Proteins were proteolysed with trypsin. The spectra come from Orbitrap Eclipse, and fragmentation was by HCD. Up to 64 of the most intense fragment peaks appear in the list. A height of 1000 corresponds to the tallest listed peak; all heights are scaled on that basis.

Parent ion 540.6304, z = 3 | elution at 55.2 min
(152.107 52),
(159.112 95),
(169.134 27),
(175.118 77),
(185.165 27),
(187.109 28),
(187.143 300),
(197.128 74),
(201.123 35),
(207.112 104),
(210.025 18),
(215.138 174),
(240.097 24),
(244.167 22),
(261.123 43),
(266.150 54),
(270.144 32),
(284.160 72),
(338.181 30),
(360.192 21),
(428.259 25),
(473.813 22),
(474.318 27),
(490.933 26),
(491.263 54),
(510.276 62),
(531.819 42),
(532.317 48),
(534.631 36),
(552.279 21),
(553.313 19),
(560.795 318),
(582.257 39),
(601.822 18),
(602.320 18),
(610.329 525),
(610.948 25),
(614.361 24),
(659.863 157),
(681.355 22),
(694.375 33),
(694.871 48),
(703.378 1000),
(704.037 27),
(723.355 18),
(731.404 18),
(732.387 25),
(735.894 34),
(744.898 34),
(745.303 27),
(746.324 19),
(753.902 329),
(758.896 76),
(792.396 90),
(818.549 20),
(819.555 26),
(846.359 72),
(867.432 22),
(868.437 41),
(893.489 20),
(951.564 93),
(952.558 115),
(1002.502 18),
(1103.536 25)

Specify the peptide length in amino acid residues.
Number of residues: 15.

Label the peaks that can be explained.
- 175.118: y1
- 792.396: y7
- 510.276: y9²⁺
- 560.795: y10²⁺
- 610.329: y11²⁺
- 659.863: y12²⁺
- 703.378: y13²⁺
- 753.902: y14²⁺
- 215.138: b2
- 1002.502: y9-NH3
- 552.279: y10-NH3²⁺
- 601.822: y11-NH3²⁺
- 694.375: y13-H2O²⁺
- 694.871: y13-NH3²⁺
- 744.898: y14-H2O²⁺
- 197.128: b2-H2O
- 284.160: b3-H2O
- 187.143: a2
- 534.631: parent-H2O³⁺
- 159.112: internal SV-CO
- 187.109: internal SV
- 201.123: internal VT
- 428.259: internal VTAR
- 602.320: y11-NH3²⁺+i

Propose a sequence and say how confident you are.
LTSVVTARPFGTQSR (0.99)

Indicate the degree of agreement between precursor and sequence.
By calculation the m/z is 540.6336, which means an error of -6.0 ppm.

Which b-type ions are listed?
b2.

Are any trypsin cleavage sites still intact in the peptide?
Zero missed sites.

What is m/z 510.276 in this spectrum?
m/z: 510.276 | Ion: y9²⁺ | Description: the last 9 residues (ARPFGTQSR), charge 2+